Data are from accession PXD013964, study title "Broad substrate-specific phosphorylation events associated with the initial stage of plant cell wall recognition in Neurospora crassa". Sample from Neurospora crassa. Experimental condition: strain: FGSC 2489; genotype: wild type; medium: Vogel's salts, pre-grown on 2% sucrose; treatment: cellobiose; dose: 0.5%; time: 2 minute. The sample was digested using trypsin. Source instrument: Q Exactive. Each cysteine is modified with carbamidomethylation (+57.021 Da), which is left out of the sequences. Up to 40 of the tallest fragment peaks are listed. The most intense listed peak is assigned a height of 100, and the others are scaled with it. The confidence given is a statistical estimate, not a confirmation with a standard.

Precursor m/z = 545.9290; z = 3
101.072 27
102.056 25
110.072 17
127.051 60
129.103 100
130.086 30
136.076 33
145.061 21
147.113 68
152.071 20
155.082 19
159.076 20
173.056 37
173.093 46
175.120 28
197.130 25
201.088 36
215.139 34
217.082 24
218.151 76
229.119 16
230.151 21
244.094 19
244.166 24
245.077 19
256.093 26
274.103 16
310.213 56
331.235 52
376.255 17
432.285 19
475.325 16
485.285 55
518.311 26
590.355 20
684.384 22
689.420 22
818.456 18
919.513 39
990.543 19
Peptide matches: {"GDAEDSAATEVDVTKK": "99%"}
Mods: none | Molecular formula: C66H110N18O30 | Theoretical neutral mass: 1634.7635 Da | Share of listed intensity explained: 39% | From protein: Large ribosomal subunit protein uL3 (rpl-3, P59671) | Location: 289-304 | Organism: Neurospora crassa | Measured neutral mass: 1634.765 Da | Order not shown by the fragments: G1-D2, E4-A7, T14-K15
Peak annotations: 129.103: y1-H2O, 147.113: y1, 919.513: y8, 173.056: b2, 130.086: y1-NH3, 256.093: DSA-H2O internal, 102.056: imm. E, 689.420: y6, 145.061: a2, 590.355: y5, 990.543: y9, 244.094: b3, 818.456: y7, 376.255: y3, 274.103: DSA internal, 475.325: y4